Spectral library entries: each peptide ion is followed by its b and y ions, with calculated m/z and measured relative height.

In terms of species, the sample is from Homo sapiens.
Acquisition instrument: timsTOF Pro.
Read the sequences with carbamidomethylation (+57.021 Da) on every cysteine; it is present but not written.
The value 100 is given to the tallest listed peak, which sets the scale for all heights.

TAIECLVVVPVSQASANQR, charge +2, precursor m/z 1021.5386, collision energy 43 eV
[286.176,35] (b(3)) | [415.219,86] (b(4)) | [417.220,35] (y(3)) | [488.258,86] (y(4)) | [575.249,68] (b(5)) |
[575.290,64] (y(5)) | [646.327,94] (y(6)) | [688.333,56] (b(6)) | [774.385,94] (y(7)) | [787.402,68] (b(7)) |
[861.417,57] (y(8)) | [886.470,86] (b(8)) | [960.486,17] (y(9)) | [985.539,78] (b(9)) | [1057.538,100] (y(10)) |
[1156.607,43] (y(11)) | [1255.675,14] (y(12)) | [1354.744,92] (y(13)) | [1467.788,57] (b(14))

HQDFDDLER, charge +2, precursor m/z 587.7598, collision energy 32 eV
[266.125,58] (b(2)) | [304.162,43] (y(2)) | [381.152,38] (b(3)) | [417.246,99] (y(3)) | [528.220,22] (b(4)) |
[532.273,48] (y(4)) | [643.247,30] (b(5)) | [647.299,38] (y(5)) | [758.274,73] (b(6)) | [794.368,53] (y(6)) |
[871.358,22] (b(7)) | [909.395,90] (y(7)) | [1000.401,19] (b(8)) | [1037.453,100] (y(8))

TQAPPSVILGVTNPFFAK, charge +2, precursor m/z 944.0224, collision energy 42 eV
[230.114,20] (b(2)) | [301.151,100] (b(3)) | [365.218,8] (y(3)) | [398.203,15] (b(4)) | [495.256,34] (b(5)) |
[512.287,35] (y(4)) | [582.288,18] (b(6)) | [609.340,47] (y(5)) | [681.357,29] (b(7)) | [723.382,28] (y(6)) |
[794.441,89] (b(8)) | [824.430,30] (y(7)) | [907.525,40] (b(9)) | [923.499,37] (y(8)) | [980.520,58] (y(9)) |
[1063.615,31] (b(11)) | [1093.604,49] (y(10)) | [1206.688,32] (y(11)) | [1305.757,43] (y(12)) | [1392.789,34] (y(13)) |
[1489.841,38] (y(14)) | [1586.894,18] (y(15)) | [1657.931,40] (y(16))

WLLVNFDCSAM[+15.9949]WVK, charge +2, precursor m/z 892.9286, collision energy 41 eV
[300.171,92] (b(2)) | [413.255,100] (b(3)) | [432.261,11] (y(3)) | [512.323,67] (b(4)) | [579.296,48] (y(4)) |
[626.366,24] (b(5)) | [650.333,69] (y(5)) | [737.365,28] (y(6)) | [773.434,10] (b(6)) | [888.461,28] (b(7)) |
[897.396,26] (y(7)) | [1012.423,12] (y(8)) | [1159.491,74] (y(9)) | [1273.534,51] (y(10)) | [1353.597,58] (b(11)) |
[1372.602,46] (y(11)) | [1485.687,11] (y(12))